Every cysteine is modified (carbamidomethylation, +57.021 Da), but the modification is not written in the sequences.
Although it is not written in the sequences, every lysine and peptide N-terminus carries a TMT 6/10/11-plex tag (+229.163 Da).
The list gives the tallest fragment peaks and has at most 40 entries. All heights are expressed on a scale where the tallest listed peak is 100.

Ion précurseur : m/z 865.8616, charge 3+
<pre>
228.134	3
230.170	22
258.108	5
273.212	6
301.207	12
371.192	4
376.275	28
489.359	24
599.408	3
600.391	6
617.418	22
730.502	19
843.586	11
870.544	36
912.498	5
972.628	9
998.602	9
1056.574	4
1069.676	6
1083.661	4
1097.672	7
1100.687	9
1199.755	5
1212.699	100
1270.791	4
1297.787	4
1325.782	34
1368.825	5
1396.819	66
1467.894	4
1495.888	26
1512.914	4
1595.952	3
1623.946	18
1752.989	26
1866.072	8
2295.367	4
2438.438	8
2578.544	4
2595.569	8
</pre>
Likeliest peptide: APKDQVDIAVQELLQLK (99%)
Molecular formula: C109[13C]12H206N25[15N]3O33 | Calculated monoisotopic mass: 2594.5616 Da | Precursor error: +0.5 ppm | Backbone bonds with an ion: 14 of 16 | Source protein: Bifunctional glutamate/proline--tRNA ligase (EPRS1, P07814) | Protein's organism: Homo sapiens | Observed mass: 2594.563 Da
Annotation:
b7: 1212.699
b9: 1396.819
b4: 870.544
b8: 1325.782
y1: 376.275
b10: 1495.888
b12: 1752.989
y2: 489.359
y3: 617.418
tag ion: 230.170
y4: 730.502
b11: 1623.946
b1: 301.207
y5: 843.586
y7: 1100.687
y6: 972.628
b5: 998.602
b13: 1866.072
prec: 2595.569
b6: 1097.672
a1: 273.212
a6: 1069.676
int. PKDQVD: 912.498
a9: 1368.825
y8: 1199.755
int. QE: 258.108
y16: 2295.367
y7-NH3: 1083.661
y9: 1270.791
int. QEL: 371.192
a8: 1297.787
a10: 1467.894
a11: 1595.952
y3-H2O: 599.408
int. QV: 228.134

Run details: Material from Homo sapiens was analysed. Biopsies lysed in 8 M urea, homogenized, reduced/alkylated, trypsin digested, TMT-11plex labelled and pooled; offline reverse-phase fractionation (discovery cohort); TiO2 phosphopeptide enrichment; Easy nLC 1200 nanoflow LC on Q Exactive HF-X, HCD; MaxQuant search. The sample: material: esophageal biopsy; multiplexed: Barrett's esophagus, paired adjacent normal and non-Barrett's control biopsies. Digestion protease: trypsin. The mass spectrometer was Q Exactive HF-X. Where isotope peaks gave a fragment's charge, it was converted to its singly charged m/z.